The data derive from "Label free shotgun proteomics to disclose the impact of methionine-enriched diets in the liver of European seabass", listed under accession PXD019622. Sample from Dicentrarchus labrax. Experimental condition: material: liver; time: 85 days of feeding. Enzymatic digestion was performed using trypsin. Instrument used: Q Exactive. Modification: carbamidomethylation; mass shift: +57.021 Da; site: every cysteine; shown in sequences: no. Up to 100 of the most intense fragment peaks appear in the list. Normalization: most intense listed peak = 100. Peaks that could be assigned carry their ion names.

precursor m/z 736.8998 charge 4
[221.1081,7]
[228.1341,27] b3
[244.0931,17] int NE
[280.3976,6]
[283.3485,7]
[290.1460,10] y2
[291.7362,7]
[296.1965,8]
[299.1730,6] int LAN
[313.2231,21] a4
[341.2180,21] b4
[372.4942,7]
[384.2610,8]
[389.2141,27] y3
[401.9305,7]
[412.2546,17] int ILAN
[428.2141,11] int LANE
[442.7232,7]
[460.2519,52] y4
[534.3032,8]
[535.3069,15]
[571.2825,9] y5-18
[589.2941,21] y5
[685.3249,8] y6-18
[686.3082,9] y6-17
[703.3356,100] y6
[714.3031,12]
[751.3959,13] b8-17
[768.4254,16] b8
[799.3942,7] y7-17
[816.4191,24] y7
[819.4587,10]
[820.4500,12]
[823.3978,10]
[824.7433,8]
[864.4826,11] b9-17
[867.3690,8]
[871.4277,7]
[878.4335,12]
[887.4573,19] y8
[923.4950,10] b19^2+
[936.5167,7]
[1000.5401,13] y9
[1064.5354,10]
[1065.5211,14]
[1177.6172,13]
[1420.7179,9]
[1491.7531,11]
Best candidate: IGGILANELSVDEAALHAAVIAINEAVDR
How sure: good
Intensity explained: 67%
Backbone bonds with an ion: 12 of 28
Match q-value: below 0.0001
From protein: IQ motif containing GTPase activating protein 2 (iqgap2, A0A8C4IQQ0)
Neutral mass: 2943.570 Da
Order taken from the database: I1-G3, L5-E8, L9-A19, D28-R29